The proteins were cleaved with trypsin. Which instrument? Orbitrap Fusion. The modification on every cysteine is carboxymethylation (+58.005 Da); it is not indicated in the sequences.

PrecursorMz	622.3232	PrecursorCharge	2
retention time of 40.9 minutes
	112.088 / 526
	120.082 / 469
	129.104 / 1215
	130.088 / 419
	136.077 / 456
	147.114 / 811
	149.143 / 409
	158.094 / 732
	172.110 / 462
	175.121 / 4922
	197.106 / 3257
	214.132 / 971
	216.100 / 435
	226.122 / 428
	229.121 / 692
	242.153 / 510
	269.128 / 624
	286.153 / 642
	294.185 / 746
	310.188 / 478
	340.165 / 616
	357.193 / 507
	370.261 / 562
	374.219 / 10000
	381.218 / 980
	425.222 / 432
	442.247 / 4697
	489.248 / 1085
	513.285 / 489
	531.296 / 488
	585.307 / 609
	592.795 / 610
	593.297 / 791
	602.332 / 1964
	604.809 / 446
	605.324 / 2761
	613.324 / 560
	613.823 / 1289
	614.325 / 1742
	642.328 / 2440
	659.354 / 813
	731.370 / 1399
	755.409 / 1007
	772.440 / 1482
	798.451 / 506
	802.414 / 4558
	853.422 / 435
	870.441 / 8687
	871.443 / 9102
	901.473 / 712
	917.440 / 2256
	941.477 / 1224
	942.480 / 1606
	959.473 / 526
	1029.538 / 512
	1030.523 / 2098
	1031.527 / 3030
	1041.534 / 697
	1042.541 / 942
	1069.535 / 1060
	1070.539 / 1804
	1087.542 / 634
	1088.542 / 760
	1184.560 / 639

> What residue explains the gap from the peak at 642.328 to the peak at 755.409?
They sit 113.081 apart, and that matches leucine or isoleucine (L/I) (residue mass 113.084).

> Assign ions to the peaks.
[(175.121, "y1"), (374.219, "y3"), (489.248, "y4"), (602.332, "y5"), (731.370, "y6"), (802.414, "y7"), (917.440, "y8"), (1030.523, "y9"), (214.132, "b2"), (442.247, "b4"), (513.285, "b5"), (642.328, "b6"), (755.409, "b7"), (870.441, "b8"), (941.477, "b9"), (1069.535, "b10"), (158.094, "y1-NH3"), (286.153, "y2-NH3"), (357.193, "y3-NH3"), (585.307, "y5-NH3"), (197.106, "b2-NH3"), (310.188, "b3-NH3"), (425.222, "b4-NH3"), (853.422, "b8-NH3"), (613.324, "parent-H2O++"), (613.823, "parent-NH3++"), (229.121, "internal LD"), (112.088, "immonium R-NH3"), (614.325, "parent-NH3++ M+1"), (871.443, "b8 M+1")]

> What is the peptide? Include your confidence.
GRLDAELDAQR
Posterior probability: 0.99
Also possible: none

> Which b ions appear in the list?
b2, b4, b5, b6, b7, b8, b9 and b10.